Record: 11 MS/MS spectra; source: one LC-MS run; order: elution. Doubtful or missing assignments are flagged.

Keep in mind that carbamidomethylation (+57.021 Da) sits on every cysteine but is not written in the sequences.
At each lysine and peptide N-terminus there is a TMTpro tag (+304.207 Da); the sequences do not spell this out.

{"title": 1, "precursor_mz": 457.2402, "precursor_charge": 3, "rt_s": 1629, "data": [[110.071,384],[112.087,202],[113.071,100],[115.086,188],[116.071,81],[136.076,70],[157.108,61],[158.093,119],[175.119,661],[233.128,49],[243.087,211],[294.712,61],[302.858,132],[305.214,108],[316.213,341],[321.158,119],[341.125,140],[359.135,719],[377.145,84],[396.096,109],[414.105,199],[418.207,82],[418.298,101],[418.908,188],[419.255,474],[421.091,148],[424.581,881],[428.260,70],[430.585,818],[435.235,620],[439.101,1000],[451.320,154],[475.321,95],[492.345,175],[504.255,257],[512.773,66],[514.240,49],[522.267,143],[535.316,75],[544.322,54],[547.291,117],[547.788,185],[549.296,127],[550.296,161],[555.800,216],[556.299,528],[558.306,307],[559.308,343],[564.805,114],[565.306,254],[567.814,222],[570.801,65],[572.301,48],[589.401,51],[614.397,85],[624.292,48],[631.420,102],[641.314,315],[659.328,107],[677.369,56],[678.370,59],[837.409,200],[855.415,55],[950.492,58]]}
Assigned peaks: prec-H3PO4+++ 424.581; y1 175.119; y3 435.235; b5-H3PO4++ 419.255; imm(H) 110.071; b3++ 316.213; y5-H3PO4 641.314; y4-H3PO4 504.255; imm(R-NH3) 112.087; y2-NH3 321.158; y1-NH3 158.093; tag ion 305.214; b3 631.420; b1 418.298; b2 475.321; b3-NH3 614.397; y3-NH3 418.207; imm(Y) 136.076; y1-H2O 157.108
Plausible peptides:
1. LGRHS[Phospho]PYR	confident
Molecular formula: C51[13C]7H94N17[15N]2O17P
Explained intensity: 38%
Cleavage: one end was not made by the enzyme

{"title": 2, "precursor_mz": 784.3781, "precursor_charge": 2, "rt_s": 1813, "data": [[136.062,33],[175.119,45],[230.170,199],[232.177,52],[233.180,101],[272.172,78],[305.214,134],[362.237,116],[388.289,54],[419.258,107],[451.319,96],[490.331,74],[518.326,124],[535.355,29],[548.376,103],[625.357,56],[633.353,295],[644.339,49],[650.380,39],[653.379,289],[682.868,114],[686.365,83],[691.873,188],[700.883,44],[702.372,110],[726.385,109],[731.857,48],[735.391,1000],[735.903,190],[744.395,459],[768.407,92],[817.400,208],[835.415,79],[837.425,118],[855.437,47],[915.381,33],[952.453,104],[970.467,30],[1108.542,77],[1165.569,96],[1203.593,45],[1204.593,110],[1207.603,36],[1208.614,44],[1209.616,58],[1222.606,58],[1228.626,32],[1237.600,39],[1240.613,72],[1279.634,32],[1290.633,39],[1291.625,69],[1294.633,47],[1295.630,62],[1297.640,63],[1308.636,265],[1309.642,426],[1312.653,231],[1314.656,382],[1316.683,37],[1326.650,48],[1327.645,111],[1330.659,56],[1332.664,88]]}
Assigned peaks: prec-H3PO4++ 735.391; b4 633.353; y3 653.379; b6-H3PO4 817.400; tag ion 305.214; b3 518.326; y5-H3PO4 837.425; b1 362.237; b8-H3PO4++ 682.868; b5-H3PO4 702.372; b2 419.258; y6-H3PO4 952.453; y4 768.407; y8-H3PO4 1108.542; a3 490.331; b7-H3PO4++ 625.357; b7-NH3 1330.659; b8++ 731.857; b6 915.381
Plausible peptides:
1. GGVDS[Phospho]DKDS	confident
Molecular formula: C49[13C]14H105N12[15N]4O27P
Explained intensity: 41%
Cleavage: one end was not made by the enzyme

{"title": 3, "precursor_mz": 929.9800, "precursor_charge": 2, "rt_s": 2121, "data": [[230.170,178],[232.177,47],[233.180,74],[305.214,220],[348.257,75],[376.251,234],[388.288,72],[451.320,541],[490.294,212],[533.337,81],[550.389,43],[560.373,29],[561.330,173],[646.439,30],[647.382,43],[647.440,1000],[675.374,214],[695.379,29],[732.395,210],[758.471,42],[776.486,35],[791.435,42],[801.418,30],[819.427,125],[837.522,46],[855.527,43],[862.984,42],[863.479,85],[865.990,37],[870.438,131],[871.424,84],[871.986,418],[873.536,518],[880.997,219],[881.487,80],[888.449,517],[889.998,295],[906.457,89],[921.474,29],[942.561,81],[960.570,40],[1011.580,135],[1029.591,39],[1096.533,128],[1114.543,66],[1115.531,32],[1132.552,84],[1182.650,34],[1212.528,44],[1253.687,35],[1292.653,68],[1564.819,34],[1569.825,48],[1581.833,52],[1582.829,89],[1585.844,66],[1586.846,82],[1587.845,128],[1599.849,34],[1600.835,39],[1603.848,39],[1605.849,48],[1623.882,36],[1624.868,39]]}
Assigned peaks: y3 647.440; y1 451.320; y5 873.536; b7-H3PO4 888.449; b1 376.251; tag ion 305.214; prec-H3PO4++ 880.997; b4 675.374; b2 490.294; b5 732.395; b3 561.330; b6 819.427; a3 533.337; y6-H3PO4 942.561; a1 348.257; b9-H3PO4 1114.543; b9 1212.528; a4 647.382; y5-H2O 855.527; y2 550.389; y4-H2O 758.471; a6 791.435; y7-H3PO4 1029.591; y4 776.486; b6-H2O 801.418; prec-NH3++ 921.474
Plausible peptides:
1. ANANGSS[Phospho]PEPVK	confident
Molecular formula: C64[13C]14H130N17[15N]4O28P
Explained intensity: 61%
Cleavage: one end was not made by the enzyme

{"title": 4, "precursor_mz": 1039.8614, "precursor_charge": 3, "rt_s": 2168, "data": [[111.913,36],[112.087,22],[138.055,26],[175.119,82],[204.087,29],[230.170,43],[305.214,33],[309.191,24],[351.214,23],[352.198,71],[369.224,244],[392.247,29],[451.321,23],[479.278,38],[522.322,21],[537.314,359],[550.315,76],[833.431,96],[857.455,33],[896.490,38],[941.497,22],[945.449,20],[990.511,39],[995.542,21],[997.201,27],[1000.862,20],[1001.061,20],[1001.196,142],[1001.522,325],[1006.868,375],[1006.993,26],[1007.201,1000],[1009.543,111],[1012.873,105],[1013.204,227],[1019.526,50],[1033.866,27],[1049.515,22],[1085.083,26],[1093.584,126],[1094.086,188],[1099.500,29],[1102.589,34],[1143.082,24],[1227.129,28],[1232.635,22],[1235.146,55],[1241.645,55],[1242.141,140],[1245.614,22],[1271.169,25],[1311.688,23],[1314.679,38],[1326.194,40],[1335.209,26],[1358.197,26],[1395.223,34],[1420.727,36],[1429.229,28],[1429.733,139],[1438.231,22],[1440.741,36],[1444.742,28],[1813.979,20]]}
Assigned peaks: prec-H3PO4+++ isotope 1007.201; prec-H3PO4+++ 1006.868; y5 537.314; y11-H3PO4 1001.522; y3 369.224; y19-H3PO4++ isotope 1094.086; b20-H3PO4++ isotope 1242.141; y19-H3PO4++ 1093.584; b14++ 1009.543; b6 833.431; y1 175.119; b3 550.315; y3-NH3 352.198; y22-H3PO4++ 1235.146; b20-H3PO4++ 1241.645; b12++ 896.490; b2 479.278; tag ion 305.214; y11 1099.500; b1 392.247; y3-H2O 351.214; b10-NH3 1245.614; imm(R-NH3) 112.087; b8 1049.515; a3 522.322; y16-H3PO4 1813.979
Plausible peptides:
1. SSAPADSERGPKPEPPGSGS[Phospho]PAPPR as its M+1 isotope	leaning
2. SSAPADSERGPKPEPPGS[Phospho]GSPAPPR as its M+1 isotope	doubtful

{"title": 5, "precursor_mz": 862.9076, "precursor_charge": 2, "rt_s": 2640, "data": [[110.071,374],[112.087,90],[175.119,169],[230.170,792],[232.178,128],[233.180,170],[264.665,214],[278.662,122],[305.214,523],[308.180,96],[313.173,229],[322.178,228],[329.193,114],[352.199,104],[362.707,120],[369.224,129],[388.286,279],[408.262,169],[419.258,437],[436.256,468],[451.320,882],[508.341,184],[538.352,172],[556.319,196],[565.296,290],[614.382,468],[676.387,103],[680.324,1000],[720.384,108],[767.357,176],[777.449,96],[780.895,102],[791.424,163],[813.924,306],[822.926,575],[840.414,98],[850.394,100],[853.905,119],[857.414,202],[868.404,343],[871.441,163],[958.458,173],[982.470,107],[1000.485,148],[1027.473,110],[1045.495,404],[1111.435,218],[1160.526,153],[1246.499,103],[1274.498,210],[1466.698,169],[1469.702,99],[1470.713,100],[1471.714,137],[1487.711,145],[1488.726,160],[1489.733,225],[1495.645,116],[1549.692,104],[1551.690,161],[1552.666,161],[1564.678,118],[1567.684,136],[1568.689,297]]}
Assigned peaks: b3 680.324; y1 451.320; tag ion 305.214; b1 436.256; y2 614.382; y5 1045.495; b5 868.404; prec-H3PO4++ 813.924; b2 565.296; b6 1111.435; b7 1274.498; y3 857.414; b4 767.357; y4 958.458; a1 408.262; y6 1160.526; prec-H2O++ 853.905; a7 1246.499; b5-H2O 850.394; a5 840.414
Plausible peptides:
1. MEDSTY[Phospho]YK	confident
Molecular formula: C61[13C]14H116N11[15N]4O26PS
Explained intensity: 44%
Cleavage: one end was not made by the enzyme

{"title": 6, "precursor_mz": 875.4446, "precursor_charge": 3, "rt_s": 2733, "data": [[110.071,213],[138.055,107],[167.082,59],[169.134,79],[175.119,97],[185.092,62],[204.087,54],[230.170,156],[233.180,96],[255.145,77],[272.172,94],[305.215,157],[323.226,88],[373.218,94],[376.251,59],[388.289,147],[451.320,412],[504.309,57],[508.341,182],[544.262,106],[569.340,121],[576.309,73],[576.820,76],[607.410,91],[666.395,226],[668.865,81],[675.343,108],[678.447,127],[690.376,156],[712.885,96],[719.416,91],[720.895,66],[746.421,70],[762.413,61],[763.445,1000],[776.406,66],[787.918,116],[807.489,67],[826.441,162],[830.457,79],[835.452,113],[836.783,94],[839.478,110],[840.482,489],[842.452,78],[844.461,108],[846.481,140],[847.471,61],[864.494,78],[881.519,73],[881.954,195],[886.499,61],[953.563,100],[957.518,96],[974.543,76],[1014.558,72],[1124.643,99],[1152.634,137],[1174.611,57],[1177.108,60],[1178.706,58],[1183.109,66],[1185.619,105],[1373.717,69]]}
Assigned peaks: y7 763.445; y6 666.395; b14-H3PO4++ 881.954; tag ion 305.215; y8-H3PO4 846.481; b8 1152.634; y5 569.340; a8 1124.643; y1 175.119; y3 373.218; y2 272.172; b10++ 668.865; b5-NH3 864.494; prec-H3PO4+++ 842.452; y2-NH3 255.145; b8++ 576.820; y9-H3PO4 974.543; b5 881.519; y7-NH3 746.421; y13-H3PO4 1373.717; b12++ 776.406
Plausible peptides:
1. RFSVSPSSPSSQQT[Phospho]PPPVTPR as its M+1 isotope	confident
Molecular formula: C105[13C]7H181N30[15N]2O38P
Explained intensity: 39%

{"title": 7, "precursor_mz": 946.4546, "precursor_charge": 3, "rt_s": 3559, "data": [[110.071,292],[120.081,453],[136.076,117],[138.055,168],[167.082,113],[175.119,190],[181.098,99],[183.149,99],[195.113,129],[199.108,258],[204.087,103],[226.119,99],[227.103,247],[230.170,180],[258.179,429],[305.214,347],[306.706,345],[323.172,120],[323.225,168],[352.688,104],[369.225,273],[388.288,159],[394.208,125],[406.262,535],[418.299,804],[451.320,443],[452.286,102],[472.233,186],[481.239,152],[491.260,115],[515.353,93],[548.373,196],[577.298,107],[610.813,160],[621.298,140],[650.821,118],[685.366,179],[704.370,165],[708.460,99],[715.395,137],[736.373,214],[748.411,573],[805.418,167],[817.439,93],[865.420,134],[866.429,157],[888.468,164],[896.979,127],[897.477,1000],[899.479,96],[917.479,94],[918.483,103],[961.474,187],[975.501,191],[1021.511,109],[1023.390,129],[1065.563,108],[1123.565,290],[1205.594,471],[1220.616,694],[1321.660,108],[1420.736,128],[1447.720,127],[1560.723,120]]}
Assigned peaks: y11 1220.616; imm(F) 120.081; tag ion 305.214; imm(H) 110.071; y10 1123.565; y1 175.119; b6-H3PO4 961.474; b4 805.418; b3 704.370; y11++ 610.813; b6-H3PO4++ 481.239; y13 1420.736; b4-H2O++ 394.208; y12 1321.660; b3++ 352.688; b1 452.286
Plausible peptides:
1. FHDTSS[Phospho]PLM[Oxidation]VTPPSAEAHWAVR as its M+1 isotope	tentative
2. FHDTS[Phospho]SPLM[Oxidation]VTPPSAEAHWAVR as its M+1 isotope	doubtful
3. FHDT[Phospho]SSPLM[Oxidation]VTPPSAEAHWAVR as its M+1 isotope	doubtful

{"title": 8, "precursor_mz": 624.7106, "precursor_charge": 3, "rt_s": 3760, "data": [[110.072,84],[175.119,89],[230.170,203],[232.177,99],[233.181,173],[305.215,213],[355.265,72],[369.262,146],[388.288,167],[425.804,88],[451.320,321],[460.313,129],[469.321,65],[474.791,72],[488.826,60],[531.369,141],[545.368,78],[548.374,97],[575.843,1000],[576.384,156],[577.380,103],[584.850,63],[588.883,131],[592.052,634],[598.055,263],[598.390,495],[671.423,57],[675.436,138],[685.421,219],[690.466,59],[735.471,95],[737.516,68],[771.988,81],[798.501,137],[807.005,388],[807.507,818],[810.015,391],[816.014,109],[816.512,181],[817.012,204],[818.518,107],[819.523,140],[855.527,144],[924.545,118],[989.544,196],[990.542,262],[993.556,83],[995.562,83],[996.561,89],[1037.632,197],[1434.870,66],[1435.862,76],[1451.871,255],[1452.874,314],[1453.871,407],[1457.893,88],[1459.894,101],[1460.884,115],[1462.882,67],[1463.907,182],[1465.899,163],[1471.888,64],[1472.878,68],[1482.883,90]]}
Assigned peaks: prec-H3PO4+++ 592.052; y2 598.390; y1 451.320; y3 685.421; tag ion 305.215; y7-H3PO4 1037.632; b1++ 369.262; y5 855.527; y4 798.501; b6-H3PO4++ 588.883; b3-H3PO4++ 460.313; y6-H3PO4 924.545; b2++ 425.804; b5-H3PO4++ 545.368; b1 737.516; b4-H3PO4++ 488.826
Plausible peptides:
1. KLS[Phospho]GLSFK	confident
Molecular formula: C65[13C]21H146N13[15N]6O23P
Explained intensity: 27%
Cleavage: one end was not made by the enzyme

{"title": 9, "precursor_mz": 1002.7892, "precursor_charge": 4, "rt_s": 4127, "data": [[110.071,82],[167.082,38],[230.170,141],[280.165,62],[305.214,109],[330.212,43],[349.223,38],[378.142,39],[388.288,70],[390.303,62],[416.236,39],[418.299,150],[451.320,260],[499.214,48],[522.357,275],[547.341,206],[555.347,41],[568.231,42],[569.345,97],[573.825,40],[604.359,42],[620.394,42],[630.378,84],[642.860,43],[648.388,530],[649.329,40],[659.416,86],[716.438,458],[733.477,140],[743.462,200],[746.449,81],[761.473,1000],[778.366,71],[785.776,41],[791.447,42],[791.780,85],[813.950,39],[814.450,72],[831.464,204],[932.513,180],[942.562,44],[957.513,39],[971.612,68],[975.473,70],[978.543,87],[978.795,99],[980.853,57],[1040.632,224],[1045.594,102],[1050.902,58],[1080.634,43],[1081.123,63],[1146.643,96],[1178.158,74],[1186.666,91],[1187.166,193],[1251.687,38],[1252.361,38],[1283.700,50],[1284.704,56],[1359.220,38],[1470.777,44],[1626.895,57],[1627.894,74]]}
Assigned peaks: b4 761.473; b3 648.388; y4 716.438; y2 522.357; y1 451.320; b7-H2O 1040.632; b2 547.341; y5 831.464; b4-H2O 743.462; y16++ isotope 1187.166; y6 932.513; b1 418.299; a4 733.477; tag ion 305.214; y7 1045.594; y8 1146.643; y16++ 1186.666; y3 659.416; y16+++ isotope 791.780; b3-H2O 630.378; imm(H) 110.071; y16-NH3++ 1178.158; y12 isotope 1627.894; y12++ isotope 814.450; b6 971.612; a1 390.303; y12 1626.895; y9 isotope 1284.704; y9 1283.700; int. PDTKPV 942.562; y14++ 1080.634; y3++ 330.212; y16+++ 791.447; a3 620.394; y8++ 573.825; y5++ 416.236; y12++ 813.950
Plausible peptides:
1. LETLPLSPGS[Phospho]GAEPDTKPVFHTLTN[Deamidated]GHAK	fairly confident
Molecular formula: C158[13C]21H287N38[15N]6O56P
Explained intensity: 78%

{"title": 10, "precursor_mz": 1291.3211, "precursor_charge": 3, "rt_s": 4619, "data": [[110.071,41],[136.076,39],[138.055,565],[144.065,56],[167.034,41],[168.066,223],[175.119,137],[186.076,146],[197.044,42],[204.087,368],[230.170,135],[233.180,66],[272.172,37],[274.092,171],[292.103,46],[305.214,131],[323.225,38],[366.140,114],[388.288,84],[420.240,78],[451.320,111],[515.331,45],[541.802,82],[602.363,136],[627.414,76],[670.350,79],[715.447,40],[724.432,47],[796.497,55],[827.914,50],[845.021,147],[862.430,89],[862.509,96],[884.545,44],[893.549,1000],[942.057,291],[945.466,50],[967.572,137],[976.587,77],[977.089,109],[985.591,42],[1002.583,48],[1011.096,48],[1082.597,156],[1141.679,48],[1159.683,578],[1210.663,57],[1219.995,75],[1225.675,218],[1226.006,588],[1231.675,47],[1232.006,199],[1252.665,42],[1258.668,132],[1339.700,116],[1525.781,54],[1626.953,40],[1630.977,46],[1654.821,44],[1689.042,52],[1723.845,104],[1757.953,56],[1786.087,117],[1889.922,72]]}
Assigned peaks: y14++ 893.549; y11 1159.683; b4 1082.597; y13++ 845.021; b3 967.572; y1 175.119; y6 602.363; tag ion 305.214; y14 1786.087; b6 1339.700; y16-H3PO4++ isotope 977.089; b9-H3PO4 1723.845; y8 862.509; b9-H3PO4++ 862.430; b4++ 541.802; b6++ 670.350; b1 420.240; y16-H3PO4++ 976.587; int. PPK 627.414; b5 1210.663; y12++ 796.497; b7 1525.781; y13 1689.042; b8++ 827.914; y11-H2O 1141.679; y5 515.331; y14-H2O++ 884.545; b8 1654.821; y7 715.447
Plausible peptides:
1. DKDDQEWES[Phospho]PS[Phospho]PPKPTVFISGVIAR as its M+1 isotope	confident
Molecular formula: C149[13C]21H269N35[15N]6O56P2
Explained intensity: 47%

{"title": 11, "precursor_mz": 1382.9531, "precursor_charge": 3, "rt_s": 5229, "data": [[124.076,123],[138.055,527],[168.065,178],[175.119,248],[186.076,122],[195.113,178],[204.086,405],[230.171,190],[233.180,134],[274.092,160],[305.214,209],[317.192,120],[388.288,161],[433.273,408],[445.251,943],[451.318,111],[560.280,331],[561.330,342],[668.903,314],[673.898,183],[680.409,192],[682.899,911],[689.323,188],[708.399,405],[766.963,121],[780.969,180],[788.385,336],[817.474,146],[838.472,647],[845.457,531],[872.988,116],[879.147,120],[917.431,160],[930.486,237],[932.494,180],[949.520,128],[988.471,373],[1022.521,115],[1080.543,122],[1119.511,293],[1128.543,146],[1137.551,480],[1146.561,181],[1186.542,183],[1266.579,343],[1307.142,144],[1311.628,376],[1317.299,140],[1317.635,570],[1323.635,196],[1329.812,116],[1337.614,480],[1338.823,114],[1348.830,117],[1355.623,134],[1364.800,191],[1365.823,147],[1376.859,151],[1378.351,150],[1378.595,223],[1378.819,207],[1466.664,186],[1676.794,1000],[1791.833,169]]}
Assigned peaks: y15 1676.794; y4 445.251; b6++ 682.899; b9++ 838.472; b4 845.457; y12 1337.614; b1 433.273; b3 708.399; y9 988.471; y11 1266.579; b2 561.330; y7 788.385; y5 560.280; y10 1119.511; y1 175.119; b11-H3PO4++ 930.486; tag ion 305.214; a3 680.409; b6 1364.800; y6 689.323; y13 1466.664; b6-H2O++ 673.898; b15-H3PO4++ 1186.542; b8++ 780.969; b5 932.494; y16 1791.833; y8 917.431; y3 317.192; b10-H3PO4++ 872.988
Plausible peptides:
1. QQFHSKPVDS[Phospho]DS[Phospho]DDDPLEAFMAEVEDQAAR as its M+1 isotope	confident
Molecular formula: C158[13C]14H265N41[15N]4O67P2S
Explained intensity: 59%

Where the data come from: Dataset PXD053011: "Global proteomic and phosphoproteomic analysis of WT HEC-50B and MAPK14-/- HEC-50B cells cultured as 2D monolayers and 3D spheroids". Sample source (organism): Homo sapiens. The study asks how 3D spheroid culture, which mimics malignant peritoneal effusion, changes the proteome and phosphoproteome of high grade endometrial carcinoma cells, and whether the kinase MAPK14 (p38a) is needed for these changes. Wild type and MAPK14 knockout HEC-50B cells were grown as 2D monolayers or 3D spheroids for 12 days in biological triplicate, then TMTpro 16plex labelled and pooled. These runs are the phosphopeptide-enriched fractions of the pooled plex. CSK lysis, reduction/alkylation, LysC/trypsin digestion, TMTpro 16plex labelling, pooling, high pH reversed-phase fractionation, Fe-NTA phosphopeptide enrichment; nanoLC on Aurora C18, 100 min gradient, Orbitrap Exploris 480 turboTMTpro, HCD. Sample conditions: strain: HEC-50B; material: cells; time: 12 days culture; extract: phosphopeptides (Fe-NTA enrichment); mixed conditions: wild type and MAPK14 knockout, 2D monolayer and 3D spheroid; fraction: 1. The proteins underwent trypsin digestion. Acquired on Orbitrap Exploris 480 with HCD.